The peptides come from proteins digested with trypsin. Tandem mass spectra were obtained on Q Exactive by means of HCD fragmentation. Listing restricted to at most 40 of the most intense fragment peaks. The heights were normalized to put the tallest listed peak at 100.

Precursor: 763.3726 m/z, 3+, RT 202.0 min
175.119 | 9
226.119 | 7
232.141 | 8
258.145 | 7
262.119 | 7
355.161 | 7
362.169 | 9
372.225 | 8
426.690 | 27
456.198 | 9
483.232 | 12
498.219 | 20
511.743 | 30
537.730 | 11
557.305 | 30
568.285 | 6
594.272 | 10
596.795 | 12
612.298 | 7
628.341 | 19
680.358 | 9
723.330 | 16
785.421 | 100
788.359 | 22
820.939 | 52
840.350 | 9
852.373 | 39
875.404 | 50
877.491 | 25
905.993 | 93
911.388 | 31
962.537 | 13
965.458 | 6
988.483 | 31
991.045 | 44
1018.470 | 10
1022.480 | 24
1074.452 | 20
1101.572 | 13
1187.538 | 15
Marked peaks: 175.119 [y1]; 232.141 [y2]; 557.305 [y5]; 628.341 [y6]; 875.404 [y8]; 988.483 [y9]; 1101.572 [y10]; 262.119 [b2]; 840.350 [b7]; 911.388 [b8]; 1074.452 [b9]; 1187.538 [b10]; 680.358 [y12-H2O²⁺]
ID: [Carbamidomethyl]-FGYTGEQAYLLLSC[Carbamidomethyl]APVEGR [45%] / something else [55%]
Neutral mass: 2287.096 Da